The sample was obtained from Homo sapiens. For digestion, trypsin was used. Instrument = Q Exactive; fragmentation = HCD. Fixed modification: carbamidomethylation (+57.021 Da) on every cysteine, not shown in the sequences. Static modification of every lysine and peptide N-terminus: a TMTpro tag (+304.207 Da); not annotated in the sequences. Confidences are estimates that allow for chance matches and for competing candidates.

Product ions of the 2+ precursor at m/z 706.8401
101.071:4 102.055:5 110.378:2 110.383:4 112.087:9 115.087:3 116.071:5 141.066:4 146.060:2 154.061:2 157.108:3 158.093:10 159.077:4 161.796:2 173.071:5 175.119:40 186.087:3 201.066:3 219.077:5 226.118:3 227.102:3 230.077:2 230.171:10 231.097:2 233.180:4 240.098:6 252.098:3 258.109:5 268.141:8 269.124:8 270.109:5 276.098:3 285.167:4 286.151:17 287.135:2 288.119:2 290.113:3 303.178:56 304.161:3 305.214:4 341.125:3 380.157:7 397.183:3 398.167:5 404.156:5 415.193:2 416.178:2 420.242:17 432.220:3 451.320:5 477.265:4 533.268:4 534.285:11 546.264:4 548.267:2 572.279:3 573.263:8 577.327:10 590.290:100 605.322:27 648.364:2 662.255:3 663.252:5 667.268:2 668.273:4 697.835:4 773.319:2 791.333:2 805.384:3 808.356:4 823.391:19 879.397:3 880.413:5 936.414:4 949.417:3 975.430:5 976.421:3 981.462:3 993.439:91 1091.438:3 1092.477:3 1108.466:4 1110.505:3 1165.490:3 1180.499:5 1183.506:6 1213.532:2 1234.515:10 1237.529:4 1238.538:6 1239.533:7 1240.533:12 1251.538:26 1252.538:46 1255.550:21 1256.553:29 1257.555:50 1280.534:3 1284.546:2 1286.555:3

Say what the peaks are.
y1 175.119, y2 303.178, y3 432.220, y4 533.268, y5 590.290, y6 808.356, y7 879.397, y8 936.414, y9 993.439, b1 420.242, b2 477.265, b3 534.285, b4 605.322, b5 823.391, b6 880.413, b7 981.462, b8 1110.505, y1-H2O 157.108, y1-NH3 158.093, y2-H2O 285.167, y2-NH3 286.151, y3-NH3 415.193, y5-H2O 572.279, y5-NH3 573.263, y5-NH3++ 287.135, y6-NH3 791.333, y9-H2O 975.430, y9-NH3 976.421, b5-H2O 805.384, a4 577.327, precursor-H2O++ 697.835, internal-GT-H2O 141.066, internal-GT 159.077, internal-GGA 186.087, internal-TE 231.097, internal-EQ-H2O 240.098, internal-EQ 258.109, internal-GTE-H2O 270.109, internal-W[+31.9898]G 276.098, internal-GTE 288.119, internal-AW[+31.9898] 290.113, internal-GGAW[+31.9898] 404.156, internal-GTEQ 416.178, immonium Q 101.071, immonium E 102.055, immonium R-NH3 112.087, cleaved tag 305.214

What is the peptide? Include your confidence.
- DGGAW[+31.9898]GTEQR 90%

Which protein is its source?
Galectin-1 (LGALS1, P09382), residues 65 to 74.

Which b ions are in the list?
b1, b2, b3, b4, b5, b6, b7 and b8.

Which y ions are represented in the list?
y1, y2, y3, y4, y5, y6, y7, y8 and y9.

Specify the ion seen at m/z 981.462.
The ion b7 accounts for m/z 981.462: the first 7 residues (DGGAWGT), charge 1+.